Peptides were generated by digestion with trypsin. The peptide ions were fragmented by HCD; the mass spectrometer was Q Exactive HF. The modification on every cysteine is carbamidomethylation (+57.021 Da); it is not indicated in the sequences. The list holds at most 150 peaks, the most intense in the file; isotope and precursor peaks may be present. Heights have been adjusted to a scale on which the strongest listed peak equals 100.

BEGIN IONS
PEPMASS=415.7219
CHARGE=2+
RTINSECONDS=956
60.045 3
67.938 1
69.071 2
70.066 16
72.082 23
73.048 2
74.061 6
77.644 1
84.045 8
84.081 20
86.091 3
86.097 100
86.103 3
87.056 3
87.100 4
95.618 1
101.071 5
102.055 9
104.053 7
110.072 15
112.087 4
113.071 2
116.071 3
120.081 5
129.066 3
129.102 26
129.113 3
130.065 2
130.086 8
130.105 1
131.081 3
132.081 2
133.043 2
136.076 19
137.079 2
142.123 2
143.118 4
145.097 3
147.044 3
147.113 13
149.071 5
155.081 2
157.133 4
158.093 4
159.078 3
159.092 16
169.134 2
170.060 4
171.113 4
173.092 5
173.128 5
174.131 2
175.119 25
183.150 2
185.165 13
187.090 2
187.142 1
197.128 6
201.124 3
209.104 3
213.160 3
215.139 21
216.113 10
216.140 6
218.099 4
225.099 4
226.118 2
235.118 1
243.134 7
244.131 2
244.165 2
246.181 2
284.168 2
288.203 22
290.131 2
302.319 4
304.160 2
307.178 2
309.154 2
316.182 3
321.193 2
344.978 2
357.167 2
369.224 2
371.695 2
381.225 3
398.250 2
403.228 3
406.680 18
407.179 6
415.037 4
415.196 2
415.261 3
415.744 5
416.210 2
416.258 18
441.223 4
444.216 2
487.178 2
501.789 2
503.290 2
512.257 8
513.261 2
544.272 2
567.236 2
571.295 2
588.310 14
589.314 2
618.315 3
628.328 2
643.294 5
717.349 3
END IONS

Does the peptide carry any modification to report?
Negative.

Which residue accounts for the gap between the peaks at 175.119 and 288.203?
They sit 113.084 apart, and that matches leucine or isoleucine (L/I) (residue mass 113.084).

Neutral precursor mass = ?
Subtract 1.00728 from the m/z and multiply the result by 2: 829.429 Da.

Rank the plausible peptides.
LENADLR (90%)

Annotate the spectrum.
175.119 = y1 | 288.203 = y2 | 403.228 = y3 | 588.310 = y5 | 717.349 = y6 | 243.134 = b2 | 158.093 = y1-17 | 215.139 = a2 | 84.045 = imm. E-18 | 86.097 = imm. L/I | 87.056 = imm. N | 102.055 = imm. E | 112.087 = imm. R-17 | 129.113 = imm. R | 87.100 = imm. L/I iso1 | 216.140 = a2 iso1 | 589.314 = y5 iso1

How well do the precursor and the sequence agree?
That is an error of -0.2 ppm, since the calculated m/z is 415.7220.

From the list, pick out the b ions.
b2.

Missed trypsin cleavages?
None present.